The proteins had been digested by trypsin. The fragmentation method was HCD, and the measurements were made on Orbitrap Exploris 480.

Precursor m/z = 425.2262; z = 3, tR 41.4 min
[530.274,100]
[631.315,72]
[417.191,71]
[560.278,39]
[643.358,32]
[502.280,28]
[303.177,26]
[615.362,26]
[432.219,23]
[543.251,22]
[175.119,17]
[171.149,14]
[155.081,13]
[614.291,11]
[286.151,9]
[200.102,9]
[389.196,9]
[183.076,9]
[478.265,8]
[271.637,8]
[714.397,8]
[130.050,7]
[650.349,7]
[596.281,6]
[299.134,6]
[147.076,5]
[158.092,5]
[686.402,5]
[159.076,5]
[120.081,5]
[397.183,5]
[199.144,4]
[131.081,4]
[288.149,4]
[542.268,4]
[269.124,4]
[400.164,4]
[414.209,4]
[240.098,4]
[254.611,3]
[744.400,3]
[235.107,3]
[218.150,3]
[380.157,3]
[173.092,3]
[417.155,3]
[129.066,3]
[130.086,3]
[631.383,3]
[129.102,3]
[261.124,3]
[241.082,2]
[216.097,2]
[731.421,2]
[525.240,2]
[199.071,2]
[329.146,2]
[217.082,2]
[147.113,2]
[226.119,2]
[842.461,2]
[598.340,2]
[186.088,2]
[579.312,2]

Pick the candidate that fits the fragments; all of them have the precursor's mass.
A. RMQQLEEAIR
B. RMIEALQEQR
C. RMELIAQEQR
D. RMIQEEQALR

C fits best.

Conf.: confident, 99%
Labelled peaks: y1-17 (158.09), y1 (175.12), int. AQ (200.10), y4-18^2 (271.64), y2-17 (286.15), b2 (288.15), y2 (303.18), int. AQE (329.15), a3 (389.20), b3-17 (400.16), y3-18 (414.21), b3 (417.19), y3 (432.22), a4 (502.28), b4 (530.27), y4-18 (542.27), y4-17 (543.25), y4 (560.28), y5-17 (614.29), a5 (615.36), y5 (631.32), b5 (643.36), a6 (686.40), b6 (714.40), y6 (744.40), b7 (842.46)